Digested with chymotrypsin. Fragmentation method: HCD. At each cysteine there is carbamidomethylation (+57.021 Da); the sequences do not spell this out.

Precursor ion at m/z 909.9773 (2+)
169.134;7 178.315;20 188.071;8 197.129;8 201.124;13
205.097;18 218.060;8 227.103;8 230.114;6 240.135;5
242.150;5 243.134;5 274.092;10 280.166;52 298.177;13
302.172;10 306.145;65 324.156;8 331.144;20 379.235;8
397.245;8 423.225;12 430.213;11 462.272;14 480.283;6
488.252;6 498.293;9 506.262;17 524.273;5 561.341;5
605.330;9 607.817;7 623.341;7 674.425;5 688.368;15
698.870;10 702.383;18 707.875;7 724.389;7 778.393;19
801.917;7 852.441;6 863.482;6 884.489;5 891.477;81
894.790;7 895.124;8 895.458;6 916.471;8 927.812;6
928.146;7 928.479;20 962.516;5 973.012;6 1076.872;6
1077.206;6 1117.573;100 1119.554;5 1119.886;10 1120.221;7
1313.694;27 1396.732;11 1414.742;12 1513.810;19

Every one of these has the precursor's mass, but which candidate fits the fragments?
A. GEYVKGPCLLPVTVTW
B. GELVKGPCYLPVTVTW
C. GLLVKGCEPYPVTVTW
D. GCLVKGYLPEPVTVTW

Best fit: D
b and y ion matches: 11 for A, 11 for B, 12 for C and 17 for D.

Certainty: almost certain
Annotated peaks:
mz,ion
169.134,int. PV-CO
197.129,int. PV
201.124,int. VT
205.097,y1
218.060,b2
227.103,int. PE
280.166,int. PVT-H2O
298.177,int. PVT
302.172,int. TVT
306.145,y2
324.156,int. PEP
331.144,b3
397.245,int. PVTV
423.225,int. PEPV
430.213,b4
462.272,int. KGYL
488.252,y4-H2O
498.293,int. PVTVT
506.262,y4
524.273,int. PEPVT
605.330,y5
607.817,b11++
623.341,int. PEPVTV
698.870,b13-H2O++
702.383,y6
707.875,b13++
778.393,b7
863.482,a8
891.477,b8
928.479,y8
1117.573,b10
1313.694,b12
1396.732,b13-H2O
1414.742,b13
1513.810,b14